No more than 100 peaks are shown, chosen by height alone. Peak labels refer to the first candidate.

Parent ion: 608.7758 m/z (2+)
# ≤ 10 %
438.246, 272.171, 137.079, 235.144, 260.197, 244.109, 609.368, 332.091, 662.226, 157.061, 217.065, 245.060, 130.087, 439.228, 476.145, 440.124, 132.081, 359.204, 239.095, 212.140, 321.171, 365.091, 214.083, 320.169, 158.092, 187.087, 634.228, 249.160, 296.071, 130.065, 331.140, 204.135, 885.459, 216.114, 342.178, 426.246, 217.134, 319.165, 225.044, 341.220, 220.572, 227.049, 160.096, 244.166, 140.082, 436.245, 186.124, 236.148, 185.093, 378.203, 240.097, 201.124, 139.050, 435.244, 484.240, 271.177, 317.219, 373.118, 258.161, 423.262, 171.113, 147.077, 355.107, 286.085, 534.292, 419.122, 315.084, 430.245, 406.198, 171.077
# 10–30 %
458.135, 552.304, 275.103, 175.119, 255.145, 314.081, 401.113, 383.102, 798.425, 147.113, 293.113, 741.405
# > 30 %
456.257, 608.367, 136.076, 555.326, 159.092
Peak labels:
ion	m/z
y1-NH3+	158.092
Imm-W	159.092
Imm-W 13C	160.096
y1+	175.119
internal PS	185.093
internal GW-CO	216.114
a2+	217.065
b2-H2O+	227.049
internal GW	244.109
b2+	245.060
y2-NH3+	255.145
y2+	272.171
b3-H2O+	314.081
b3-H2O+ 13C	315.084
internal SGW	331.140
b3+	332.091
y3-NH3+	342.178
y3+	359.204
b4-H2O+	401.113
b4+	419.122
y4-H2O+	438.246
y4-NH3+	439.228
y4+	456.257
b5-H2O+	458.135
b5+	476.145
y5+	555.326
a6+	634.228
b6+	662.226
y6+	741.405
y7+	798.425
y8+	885.459
Best candidate: C(pyrocam)TSSGWVPSPR (0.75) / other (0.25)
Precursor neutral mass: 1215.537 Da

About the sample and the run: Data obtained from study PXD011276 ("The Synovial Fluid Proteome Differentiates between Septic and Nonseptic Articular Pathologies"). The biological source of the sample is Equus caballus. Experimental condition: material: synovial fluid; health: healthy; collection: post mortem, abattoir; extract: ProteoMiner low-abundance protein enrichment, on-bead tryptic digest. The digest was prepared with trypsin. The instrument was Q Exactive.